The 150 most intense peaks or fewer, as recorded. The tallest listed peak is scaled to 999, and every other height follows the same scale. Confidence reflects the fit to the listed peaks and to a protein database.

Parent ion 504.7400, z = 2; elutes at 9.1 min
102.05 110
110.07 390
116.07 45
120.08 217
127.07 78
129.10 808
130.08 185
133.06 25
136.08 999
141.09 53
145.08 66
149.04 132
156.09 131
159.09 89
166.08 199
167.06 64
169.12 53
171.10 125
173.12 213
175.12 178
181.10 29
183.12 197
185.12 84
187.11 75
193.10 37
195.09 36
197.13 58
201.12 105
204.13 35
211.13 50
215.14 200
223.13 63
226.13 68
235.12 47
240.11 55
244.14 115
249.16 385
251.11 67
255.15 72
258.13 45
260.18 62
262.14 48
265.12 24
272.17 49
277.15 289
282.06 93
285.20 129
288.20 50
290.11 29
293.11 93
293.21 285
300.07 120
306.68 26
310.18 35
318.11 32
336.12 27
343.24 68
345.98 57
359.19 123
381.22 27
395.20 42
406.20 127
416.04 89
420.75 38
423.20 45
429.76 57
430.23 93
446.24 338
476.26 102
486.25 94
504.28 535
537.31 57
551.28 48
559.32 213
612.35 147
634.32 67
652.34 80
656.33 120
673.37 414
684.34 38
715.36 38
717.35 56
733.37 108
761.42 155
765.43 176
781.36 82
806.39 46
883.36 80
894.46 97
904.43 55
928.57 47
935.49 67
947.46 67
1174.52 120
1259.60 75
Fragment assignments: y1 at 175.12; y2 at 272.17; y4 at 446.24; y5 at 559.32; y6 at 673.37; b3 at 336.12; y2-17 at 255.15; y6-17 at 656.33; imm. Y at 136.08
Interpretation: DGYNLSSPR
How sure: 0.99
Lower-ranked matches: none in contention
Modifications: none | Elemental formula: C42H65N13O16 | Mass error: -1.8 ppm | Matched intensity: 21% | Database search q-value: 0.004 | Measured neutral mass: 1007.465 Da | Peptide ends: one end was not made by the enzyme | Order not fixed by the main ion series: D1-Y3

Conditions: The sample was digested using trypsin.